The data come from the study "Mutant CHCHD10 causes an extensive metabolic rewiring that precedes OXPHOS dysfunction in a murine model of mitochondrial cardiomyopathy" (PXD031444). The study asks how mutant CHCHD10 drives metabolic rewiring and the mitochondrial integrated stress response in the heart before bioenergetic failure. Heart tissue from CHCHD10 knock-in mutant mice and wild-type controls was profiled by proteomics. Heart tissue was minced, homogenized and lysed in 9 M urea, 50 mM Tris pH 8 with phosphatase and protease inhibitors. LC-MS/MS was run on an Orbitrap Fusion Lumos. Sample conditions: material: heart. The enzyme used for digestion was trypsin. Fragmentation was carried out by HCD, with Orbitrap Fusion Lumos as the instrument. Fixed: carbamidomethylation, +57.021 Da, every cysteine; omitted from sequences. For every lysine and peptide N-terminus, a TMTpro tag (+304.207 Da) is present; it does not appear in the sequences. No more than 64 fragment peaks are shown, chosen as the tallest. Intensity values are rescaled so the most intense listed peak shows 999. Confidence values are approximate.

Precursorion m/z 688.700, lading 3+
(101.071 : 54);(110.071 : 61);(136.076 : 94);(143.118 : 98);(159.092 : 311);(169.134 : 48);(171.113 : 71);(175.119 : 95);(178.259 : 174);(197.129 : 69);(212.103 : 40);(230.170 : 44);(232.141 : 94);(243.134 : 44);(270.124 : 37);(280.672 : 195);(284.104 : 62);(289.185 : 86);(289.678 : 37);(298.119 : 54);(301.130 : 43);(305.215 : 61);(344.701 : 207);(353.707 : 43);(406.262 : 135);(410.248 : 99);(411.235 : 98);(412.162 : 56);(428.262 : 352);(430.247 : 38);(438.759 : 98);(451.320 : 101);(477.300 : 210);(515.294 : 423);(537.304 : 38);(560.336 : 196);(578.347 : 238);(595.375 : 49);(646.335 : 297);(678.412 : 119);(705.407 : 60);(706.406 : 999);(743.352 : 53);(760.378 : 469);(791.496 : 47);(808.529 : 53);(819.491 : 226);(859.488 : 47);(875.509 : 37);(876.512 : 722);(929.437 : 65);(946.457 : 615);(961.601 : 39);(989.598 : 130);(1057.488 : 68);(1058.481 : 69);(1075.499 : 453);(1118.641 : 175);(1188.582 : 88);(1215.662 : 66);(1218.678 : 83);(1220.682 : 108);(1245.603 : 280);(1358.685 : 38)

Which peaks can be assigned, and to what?
imm Q at 101.071; IG-CO internal at 143.118; imm W at 159.092; PV-CO internal at 169.134; IG internal at 171.113; y1 at 175.119; PV internal at 197.129; y2 at 232.141; IE internal at 243.134; WN internal at 301.130; intact tag at 305.215; b1 at 406.262; y4-H2O at 410.248; y4-NH3 at 411.235; y4 at 428.262; b2 at 477.300; y5 at 515.294; b3-H2O at 560.336; b3 at 578.347; y6 at 646.335; a4 at 678.412; b4 at 706.406; y7-NH3 at 743.352; y7 at 760.378; a5 at 791.496; b5 at 819.491; b6-NH3 at 859.488; b6 at 876.512; y8-NH3 at 929.437; y8 at 946.457; a7 at 961.601; b7 at 989.598; y9-H2O at 1057.488; y9-NH3 at 1058.481; y9 at 1075.499; b8 at 1118.641; y10 at 1188.582; y11 at 1245.603; y12 at 1358.685

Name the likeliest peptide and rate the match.
  TATQIGIEWNMSPVGR [high, 99%]

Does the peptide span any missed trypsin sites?
None.

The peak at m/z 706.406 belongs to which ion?
The peak at m/z 706.406 comes from b4, that is, the first 4 residues (TATQ), charge 1+.